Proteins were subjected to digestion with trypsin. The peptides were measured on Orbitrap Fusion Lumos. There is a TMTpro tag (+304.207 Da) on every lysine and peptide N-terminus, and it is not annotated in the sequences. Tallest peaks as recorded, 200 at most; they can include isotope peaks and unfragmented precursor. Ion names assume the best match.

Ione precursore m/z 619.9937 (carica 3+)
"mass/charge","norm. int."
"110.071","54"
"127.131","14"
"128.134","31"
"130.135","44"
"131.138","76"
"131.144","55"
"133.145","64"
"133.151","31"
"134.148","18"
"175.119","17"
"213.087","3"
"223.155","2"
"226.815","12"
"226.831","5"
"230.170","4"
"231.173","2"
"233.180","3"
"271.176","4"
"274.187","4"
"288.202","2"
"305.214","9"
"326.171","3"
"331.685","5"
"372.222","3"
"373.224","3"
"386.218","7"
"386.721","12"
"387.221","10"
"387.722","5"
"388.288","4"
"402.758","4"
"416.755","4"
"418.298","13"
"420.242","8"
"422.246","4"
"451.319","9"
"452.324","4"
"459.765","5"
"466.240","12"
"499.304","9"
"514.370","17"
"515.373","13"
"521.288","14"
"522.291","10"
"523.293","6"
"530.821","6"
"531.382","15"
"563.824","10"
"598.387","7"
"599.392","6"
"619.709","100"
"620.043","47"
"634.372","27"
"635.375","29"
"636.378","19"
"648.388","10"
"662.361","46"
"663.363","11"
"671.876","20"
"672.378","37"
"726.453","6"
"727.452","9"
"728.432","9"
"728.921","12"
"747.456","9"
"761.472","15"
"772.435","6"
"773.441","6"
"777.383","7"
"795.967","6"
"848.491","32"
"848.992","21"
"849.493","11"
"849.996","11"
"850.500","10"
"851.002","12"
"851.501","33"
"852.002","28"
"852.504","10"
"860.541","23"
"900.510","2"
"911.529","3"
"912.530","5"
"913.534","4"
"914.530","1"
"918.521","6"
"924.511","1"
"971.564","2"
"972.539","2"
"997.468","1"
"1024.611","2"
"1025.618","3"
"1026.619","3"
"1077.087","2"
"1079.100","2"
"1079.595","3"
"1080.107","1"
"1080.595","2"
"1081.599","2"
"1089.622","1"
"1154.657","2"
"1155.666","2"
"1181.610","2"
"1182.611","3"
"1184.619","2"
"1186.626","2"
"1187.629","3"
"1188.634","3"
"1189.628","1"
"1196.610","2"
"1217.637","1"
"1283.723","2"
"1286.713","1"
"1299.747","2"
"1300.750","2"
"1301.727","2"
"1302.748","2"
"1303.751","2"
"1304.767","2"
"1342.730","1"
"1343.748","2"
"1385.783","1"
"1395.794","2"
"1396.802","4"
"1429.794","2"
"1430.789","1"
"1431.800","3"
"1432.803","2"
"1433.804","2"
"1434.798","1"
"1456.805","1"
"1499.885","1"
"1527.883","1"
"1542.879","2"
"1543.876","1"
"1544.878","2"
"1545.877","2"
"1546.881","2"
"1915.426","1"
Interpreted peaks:
tag reporter	127.131
tag reporter	128.134
tag reporter	130.135
tag reporter	131.138
tag reporter	131.144
tag reporter	133.145
tag reporter	133.151
tag reporter	134.148
y1	175.119
cleaved tag	305.214
y6(2+)	331.685
b1	418.298
y4	466.240
b2	531.382
y6	662.361
y6 iso1	663.363
b4	747.456
y7	777.383
b6-H2O	900.510
b6	918.521
y9	997.468
b8	1196.610
Peptide: LLSENGYDPVYGAR (near certain, 99%)
Chemical formula: C77[13C]7H129N19[15N]2O26
Monoisotopic mass: 1856.9593 Da
Precursor mass error: -0.0 ppm
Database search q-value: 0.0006
Neutral mass: 1856.959 Da